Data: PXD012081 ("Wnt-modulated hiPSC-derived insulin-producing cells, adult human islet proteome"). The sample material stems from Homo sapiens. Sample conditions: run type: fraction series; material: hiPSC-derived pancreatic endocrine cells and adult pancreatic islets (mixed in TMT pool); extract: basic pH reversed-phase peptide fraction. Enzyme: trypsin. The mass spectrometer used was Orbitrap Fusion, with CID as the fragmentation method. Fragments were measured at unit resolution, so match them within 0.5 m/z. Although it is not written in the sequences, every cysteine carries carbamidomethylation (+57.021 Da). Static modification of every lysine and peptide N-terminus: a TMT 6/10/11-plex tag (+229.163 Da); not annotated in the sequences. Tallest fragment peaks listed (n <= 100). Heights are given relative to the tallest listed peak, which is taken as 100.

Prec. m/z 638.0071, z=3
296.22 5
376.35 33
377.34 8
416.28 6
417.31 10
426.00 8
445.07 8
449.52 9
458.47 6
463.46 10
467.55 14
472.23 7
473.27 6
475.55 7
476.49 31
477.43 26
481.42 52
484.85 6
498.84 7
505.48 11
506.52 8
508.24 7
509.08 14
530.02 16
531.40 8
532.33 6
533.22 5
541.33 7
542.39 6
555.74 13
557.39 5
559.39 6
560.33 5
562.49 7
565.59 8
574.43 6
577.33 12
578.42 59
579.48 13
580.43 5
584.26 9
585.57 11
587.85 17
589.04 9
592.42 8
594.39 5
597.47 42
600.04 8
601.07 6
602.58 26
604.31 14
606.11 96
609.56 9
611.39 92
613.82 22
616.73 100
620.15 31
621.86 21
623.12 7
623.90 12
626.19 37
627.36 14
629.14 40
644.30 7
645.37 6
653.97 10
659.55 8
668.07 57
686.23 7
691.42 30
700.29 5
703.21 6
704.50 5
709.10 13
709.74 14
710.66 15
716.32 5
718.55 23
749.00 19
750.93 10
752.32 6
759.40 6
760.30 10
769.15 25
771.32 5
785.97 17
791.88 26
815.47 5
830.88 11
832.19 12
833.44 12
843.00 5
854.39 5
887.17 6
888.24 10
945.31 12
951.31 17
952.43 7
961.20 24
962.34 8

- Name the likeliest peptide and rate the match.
  HAM(+15.99)TM(+15.99)QPYLTTK (99%)

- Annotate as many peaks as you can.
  {"y1": 376.35, "y1 iso1": 377.34, "b5^2": 417.31, "y6^2": 476.49, "b6^2": 481.42, "b7^2": 530.02, "a3": 557.39, "y3": 578.42, "y3 iso1": 579.48, "b8^2": 611.39, "y8^2": 613.82, "b9^2": 668.07, "b4": 686.23, "y4": 691.42, "b10^2": 718.55, "b11^2": 769.15, "b5": 833.44, "y5": 854.39}

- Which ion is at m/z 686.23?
  m/z 686.23: b4, the first 4 residues (HAMT), charge 1+.

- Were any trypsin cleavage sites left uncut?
  There are none.

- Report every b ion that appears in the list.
  b4, b5, b6, b7, b8, b9, b10 and b11.

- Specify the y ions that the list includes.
  y1, y3, y4, y5, y6 and y8.